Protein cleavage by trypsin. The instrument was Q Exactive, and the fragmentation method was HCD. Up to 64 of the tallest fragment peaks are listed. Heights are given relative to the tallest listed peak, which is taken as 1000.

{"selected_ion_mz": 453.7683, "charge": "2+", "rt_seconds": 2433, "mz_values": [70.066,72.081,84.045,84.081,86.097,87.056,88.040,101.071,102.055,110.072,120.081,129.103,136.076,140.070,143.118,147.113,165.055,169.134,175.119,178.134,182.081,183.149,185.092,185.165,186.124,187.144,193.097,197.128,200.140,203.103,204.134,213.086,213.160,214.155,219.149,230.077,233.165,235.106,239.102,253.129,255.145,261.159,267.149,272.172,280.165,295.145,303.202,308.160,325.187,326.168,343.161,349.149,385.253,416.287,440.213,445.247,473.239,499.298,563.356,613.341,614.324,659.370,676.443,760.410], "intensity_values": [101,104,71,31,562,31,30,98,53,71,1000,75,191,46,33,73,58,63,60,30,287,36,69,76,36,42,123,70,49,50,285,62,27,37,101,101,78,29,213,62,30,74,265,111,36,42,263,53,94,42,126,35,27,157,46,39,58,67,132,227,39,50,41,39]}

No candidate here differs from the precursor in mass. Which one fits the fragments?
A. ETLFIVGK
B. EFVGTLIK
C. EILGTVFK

The answer is A, ETLFIVGK. The b and y ion matches total 6 for A, 2 for B and 2 for C.

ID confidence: 99%
Explained peaks: 72.08: imm(V); 84.05: imm(E-H2O); 84.08: imm(K-NH3); 86.10: imm(L/I); 102.06: a1; 120.08: imm(F); 129.10: y1-H2O; 147.11: y1; 185.17: int. IV-CO; 186.12: y2-H2O; 203.10: a2; 204.13: y2; 213.09: b2-H2O; 213.16: int. IV; 233.17: int. LF-CO; 261.16: int. LF; 303.20: y3; 326.17: b3-H2O; 416.29: y4; 473.24: b4-H2O; 563.36: y5; 676.44: y6